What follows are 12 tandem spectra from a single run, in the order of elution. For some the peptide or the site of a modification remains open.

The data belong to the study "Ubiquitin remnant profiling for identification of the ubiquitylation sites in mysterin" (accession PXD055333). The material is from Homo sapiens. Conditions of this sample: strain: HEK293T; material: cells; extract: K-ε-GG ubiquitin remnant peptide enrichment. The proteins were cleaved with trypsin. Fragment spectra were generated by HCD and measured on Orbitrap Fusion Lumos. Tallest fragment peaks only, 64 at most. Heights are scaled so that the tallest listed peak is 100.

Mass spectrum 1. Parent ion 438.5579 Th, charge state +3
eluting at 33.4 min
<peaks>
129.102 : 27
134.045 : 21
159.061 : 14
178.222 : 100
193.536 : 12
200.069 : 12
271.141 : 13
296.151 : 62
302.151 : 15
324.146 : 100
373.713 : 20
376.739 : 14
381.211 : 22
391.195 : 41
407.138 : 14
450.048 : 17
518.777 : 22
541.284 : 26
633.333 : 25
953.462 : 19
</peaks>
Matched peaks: none
Proposed sequence: unassigned

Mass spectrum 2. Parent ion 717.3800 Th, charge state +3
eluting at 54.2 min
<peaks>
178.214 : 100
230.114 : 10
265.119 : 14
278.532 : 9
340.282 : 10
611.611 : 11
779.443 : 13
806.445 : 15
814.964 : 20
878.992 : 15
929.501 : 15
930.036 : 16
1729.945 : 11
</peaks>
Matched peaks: 779.443 [y12++]; 814.964 [y13++]; 878.992 [y14++]; 929.501 [y15++]; 806.445 [y13-NH3++]; 265.119 [a2]
Proposed sequence: EYTQATIYVHKVVDNK(+114.04)K
P(correct): 35%
Other candidates: EYTQATIYVHK(+114.04)VVDNKK (confidence 30%); EYTQATIYVHKVVDNKK(+114.04) (confidence 20%)
The doubt is over which residue is modified.
Protein match: Ubiquitin carboxyl-terminal hydrolase 48 (USP48, Q86UV5)

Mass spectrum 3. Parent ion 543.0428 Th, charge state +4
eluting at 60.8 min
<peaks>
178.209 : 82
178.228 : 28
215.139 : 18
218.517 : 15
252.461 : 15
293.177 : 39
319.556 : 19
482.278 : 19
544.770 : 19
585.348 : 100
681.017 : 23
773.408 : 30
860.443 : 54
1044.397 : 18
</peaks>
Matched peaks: 585.348 [y4]; 293.177 [y4++]; 773.408 [y6]; 860.443 [y7]
Proposed sequence: VKPQPPLSDAYLSGMPAK(+114.04)R
P(correct): 60%
Other candidates: another sequence or form (confidence 40%)

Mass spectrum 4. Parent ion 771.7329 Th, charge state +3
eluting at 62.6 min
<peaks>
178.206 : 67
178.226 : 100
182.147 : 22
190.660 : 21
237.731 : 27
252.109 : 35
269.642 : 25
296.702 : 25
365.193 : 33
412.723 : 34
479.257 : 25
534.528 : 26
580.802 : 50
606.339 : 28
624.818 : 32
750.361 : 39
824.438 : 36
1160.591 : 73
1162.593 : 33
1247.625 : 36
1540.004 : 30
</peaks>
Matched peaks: 750.361 [y8]; 1160.591 [y11]; 580.802 [y11++]; 1247.625 [y12]; 252.109 [b2]; 365.193 [b3]; 606.339 [b5]; 824.438 [b7]; 412.723 [b7++]
Proposed sequence: NHLLQFALESPAK(+114.04)SPASSSSK
P(correct): 90%
Modified residues: a diglycine remnant of ubiquitin on K13; Molecular formula: C100H161N29O34; Calculated monoisotopic mass: 2312.1761 Da; Matched intensity: 46%; Protein match: E3 ubiquitin-protein ligase RAD18 (RAD18, Q9NS91)

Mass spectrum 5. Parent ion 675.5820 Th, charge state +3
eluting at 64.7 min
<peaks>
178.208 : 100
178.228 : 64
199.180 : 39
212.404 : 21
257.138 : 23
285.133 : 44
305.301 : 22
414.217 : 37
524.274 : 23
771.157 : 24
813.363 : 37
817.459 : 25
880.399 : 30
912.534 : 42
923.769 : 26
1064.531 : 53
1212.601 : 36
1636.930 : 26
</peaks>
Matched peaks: none
Proposed sequence: none found

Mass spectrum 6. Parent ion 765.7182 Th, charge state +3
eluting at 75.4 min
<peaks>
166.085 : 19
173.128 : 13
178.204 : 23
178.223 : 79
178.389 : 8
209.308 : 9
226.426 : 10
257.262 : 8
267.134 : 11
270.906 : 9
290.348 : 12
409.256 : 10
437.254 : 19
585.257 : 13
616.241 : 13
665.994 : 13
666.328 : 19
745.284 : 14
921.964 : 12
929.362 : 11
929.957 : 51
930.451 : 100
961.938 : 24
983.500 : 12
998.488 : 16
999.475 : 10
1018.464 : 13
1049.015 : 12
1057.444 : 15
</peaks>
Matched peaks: none
Proposed sequence: not identified

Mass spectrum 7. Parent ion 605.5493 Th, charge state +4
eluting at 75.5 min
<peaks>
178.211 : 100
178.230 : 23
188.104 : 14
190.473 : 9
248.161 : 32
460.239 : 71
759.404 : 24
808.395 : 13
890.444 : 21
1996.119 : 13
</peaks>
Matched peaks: 248.161 [y2]; 460.239 [y4]; 759.404 [y6]; 890.444 [y7]; 188.104 [a2]
Proposed sequence: NTFDHPYPTTK(+114.04)LMWIPDTK
P(correct): 60%
Other candidates: another sequence or form (confidence 40%)

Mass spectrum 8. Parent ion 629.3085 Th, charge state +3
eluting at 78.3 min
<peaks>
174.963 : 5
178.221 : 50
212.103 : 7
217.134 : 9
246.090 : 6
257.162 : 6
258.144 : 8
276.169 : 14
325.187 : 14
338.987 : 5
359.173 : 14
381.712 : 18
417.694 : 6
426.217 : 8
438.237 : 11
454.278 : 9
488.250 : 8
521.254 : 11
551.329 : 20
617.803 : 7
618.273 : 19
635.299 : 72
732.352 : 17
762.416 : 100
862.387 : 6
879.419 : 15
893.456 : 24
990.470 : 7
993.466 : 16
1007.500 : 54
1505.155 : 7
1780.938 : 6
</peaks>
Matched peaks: 438.237 [y3]; 762.416 [y6]; 381.712 [y6++]; 893.456 [y7]; 1007.500 [y8]; 521.254 [b3]; 635.299 [b4]; 732.352 [b5]; 879.419 [b6]; 993.466 [b7]; 257.162 [y2-H2O]; 258.144 [y2-NH3]; 990.470 [y8-NH3]; 617.803 [y10-NH3++]; 618.273 [b4-NH3]; 862.387 [b6-NH3]; 212.103 [internal NP]; 246.090 [internal MN]; 325.187 [internal PNL]; 359.173 [internal NPF]; 488.250 [internal PNLY]
Proposed sequence: K(+114.04)FMNPFNMPNLYQK
P(correct): 99%
Modified residues: a diglycine remnant of ubiquitin on K1; Molecular formula: C86H128N22O22S2; Calculated monoisotopic mass: 1884.9015 Da; Matched intensity: 76%; Protein match: Stress-induced-phosphoprotein 1 (STIP1, P31948)

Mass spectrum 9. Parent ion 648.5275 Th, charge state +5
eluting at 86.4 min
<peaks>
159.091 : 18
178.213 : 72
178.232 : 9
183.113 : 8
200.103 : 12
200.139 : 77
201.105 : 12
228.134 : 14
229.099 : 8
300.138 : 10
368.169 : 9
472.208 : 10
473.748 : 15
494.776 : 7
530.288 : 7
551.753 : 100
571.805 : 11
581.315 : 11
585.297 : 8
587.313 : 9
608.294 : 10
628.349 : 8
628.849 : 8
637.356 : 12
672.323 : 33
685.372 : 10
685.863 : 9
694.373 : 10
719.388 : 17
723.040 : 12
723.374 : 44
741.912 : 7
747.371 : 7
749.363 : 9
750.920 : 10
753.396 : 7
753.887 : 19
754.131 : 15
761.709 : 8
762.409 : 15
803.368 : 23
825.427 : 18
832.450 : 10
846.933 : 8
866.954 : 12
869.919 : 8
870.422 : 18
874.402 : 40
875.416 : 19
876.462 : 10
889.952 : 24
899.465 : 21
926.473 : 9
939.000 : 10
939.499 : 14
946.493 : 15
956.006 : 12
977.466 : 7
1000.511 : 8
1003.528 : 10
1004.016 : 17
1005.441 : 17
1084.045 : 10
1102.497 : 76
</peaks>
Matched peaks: 472.208 [y3]; 585.297 [y4]; 672.323 [y5]; 803.368 [y6]; 874.402 [y7]; 1005.441 [y8]; 1102.497 [y9]; 551.753 [y9++]; 368.169 [y9+++]; 608.294 [y10++]; 228.134 [b2]; 939.499 [b9]; 587.313 [b11++]; 694.373 [b13++]; 750.920 [b14++]; 832.450 [b15++]; 685.372 [b13-H2O++]; 685.863 [b13-NH3++]; 741.912 [b14-H2O++]; 866.954 [b16-H2O++]; 1003.528 [b18-H2O++]; 1004.016 [b18-NH3++]; 200.139 [a2]; 201.105 [internal PM-CO]; 229.099 [internal PM]; 300.138 [internal PMA]; 159.091 [imm. W]
Proposed sequence: NIGSNRPLSPHITIYSWSLPMAMSIC(+57.02)HR
P(correct): 99%
Modified residues: carbamidomethylation on C26; Molecular formula: C142H224N42O39S3; Calculated monoisotopic mass: 3237.5998 Da; Matched intensity: 52%; Protein match: Succinate dehydrogenase cytochrome b560 subunit, mitochondrial (SDHC, Q99643)

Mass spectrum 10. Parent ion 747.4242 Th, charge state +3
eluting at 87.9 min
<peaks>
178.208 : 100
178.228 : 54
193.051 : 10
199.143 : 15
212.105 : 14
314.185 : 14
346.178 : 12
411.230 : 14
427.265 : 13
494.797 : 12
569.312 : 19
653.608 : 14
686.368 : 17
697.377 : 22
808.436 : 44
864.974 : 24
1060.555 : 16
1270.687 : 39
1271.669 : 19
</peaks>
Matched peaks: 569.312 [y5]; 697.377 [y6]; 1060.555 [y9]; 1270.687 [y11]; 686.368 [y12++]; 808.436 [y14++]; 199.143 [b2]; 864.974 [b15++]; 427.265 [internal AK(+114.04)L]
Proposed sequence: VVAK(+114.04)LPFTPLSYIQGLSHR
P(correct): 90%
Modified residues: a diglycine remnant of ubiquitin on K4; Molecular formula: C104H166N28O27; Calculated monoisotopic mass: 2239.2477 Da; Matched intensity: 44%; Protein match: Calcium load-activated calcium channel (TMCO1, Q9UM00)

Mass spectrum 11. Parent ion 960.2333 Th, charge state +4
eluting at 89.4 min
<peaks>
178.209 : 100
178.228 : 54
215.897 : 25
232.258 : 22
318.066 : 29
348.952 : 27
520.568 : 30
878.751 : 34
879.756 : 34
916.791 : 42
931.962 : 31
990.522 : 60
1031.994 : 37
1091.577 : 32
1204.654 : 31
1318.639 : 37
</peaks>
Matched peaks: none
Proposed sequence: not identified

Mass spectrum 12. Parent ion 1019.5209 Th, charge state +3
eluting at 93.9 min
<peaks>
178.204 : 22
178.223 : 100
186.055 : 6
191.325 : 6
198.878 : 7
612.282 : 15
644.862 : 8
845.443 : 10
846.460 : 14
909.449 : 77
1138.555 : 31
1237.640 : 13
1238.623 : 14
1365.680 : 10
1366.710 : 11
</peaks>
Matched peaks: 612.282 [y5]; 909.449 [y8]; 1138.555 [y10]; 1365.680 [y12]
Proposed sequence: EM(+15.99)LK(+114.04)LLDFGSLSNLQVTQPTVGM(+15.99)NFK
P(correct): 60%
Other candidates: another sequence or form (confidence 40%)